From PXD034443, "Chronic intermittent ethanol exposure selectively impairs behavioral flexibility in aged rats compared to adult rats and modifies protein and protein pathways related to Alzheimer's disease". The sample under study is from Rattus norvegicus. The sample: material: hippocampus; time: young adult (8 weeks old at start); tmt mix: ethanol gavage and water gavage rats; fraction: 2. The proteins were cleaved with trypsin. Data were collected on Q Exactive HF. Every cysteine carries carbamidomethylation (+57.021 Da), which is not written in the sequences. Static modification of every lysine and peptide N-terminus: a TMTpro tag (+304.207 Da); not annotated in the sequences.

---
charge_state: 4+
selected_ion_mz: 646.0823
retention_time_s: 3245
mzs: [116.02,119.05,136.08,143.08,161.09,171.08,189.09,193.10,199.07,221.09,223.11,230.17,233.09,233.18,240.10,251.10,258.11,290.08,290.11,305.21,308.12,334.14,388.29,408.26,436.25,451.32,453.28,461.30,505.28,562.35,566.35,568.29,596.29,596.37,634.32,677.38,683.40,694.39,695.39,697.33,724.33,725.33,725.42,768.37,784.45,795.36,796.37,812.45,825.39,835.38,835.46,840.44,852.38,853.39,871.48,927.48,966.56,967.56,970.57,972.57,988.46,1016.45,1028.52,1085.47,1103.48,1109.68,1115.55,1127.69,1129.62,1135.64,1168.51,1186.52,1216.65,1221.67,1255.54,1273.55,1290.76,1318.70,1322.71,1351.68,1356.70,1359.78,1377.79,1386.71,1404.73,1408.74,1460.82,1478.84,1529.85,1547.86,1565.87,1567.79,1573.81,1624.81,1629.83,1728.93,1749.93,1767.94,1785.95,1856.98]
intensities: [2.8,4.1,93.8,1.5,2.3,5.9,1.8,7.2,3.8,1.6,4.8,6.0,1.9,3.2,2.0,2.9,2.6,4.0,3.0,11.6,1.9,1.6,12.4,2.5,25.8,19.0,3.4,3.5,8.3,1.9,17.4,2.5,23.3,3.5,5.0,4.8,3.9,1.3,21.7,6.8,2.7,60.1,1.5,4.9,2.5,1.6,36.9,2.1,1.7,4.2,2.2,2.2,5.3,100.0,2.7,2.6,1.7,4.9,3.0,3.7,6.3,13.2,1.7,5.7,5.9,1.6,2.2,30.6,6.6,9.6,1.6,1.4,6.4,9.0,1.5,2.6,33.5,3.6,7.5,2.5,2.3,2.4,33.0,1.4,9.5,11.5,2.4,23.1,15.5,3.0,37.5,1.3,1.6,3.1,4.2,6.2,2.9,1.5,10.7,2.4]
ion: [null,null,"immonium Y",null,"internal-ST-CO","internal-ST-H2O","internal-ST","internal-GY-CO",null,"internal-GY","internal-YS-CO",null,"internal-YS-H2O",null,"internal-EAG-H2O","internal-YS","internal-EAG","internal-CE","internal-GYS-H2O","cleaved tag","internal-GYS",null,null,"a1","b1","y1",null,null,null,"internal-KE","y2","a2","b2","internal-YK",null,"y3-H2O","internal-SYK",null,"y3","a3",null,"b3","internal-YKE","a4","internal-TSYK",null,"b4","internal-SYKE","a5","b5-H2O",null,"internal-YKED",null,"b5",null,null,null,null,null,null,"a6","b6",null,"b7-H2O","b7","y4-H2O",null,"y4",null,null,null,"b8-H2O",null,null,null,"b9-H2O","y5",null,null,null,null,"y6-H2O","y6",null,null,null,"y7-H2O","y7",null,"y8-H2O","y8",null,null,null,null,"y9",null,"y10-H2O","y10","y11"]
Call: MCEAGYSTSYKEDK, probability 99%
Modified residues: only the fixed ones | Theoretical neutral mass: 2580.3022 Da | Error: -0.8 ppm | Intensity explained: 79% | Bonds covered: 13 of 13 | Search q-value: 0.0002 | Protein: Cathepsin B (Ctsb, P00787) | Position in protein: 210-223 | Taxon: Rattus norvegicus | Observed mass: 2580.300 Da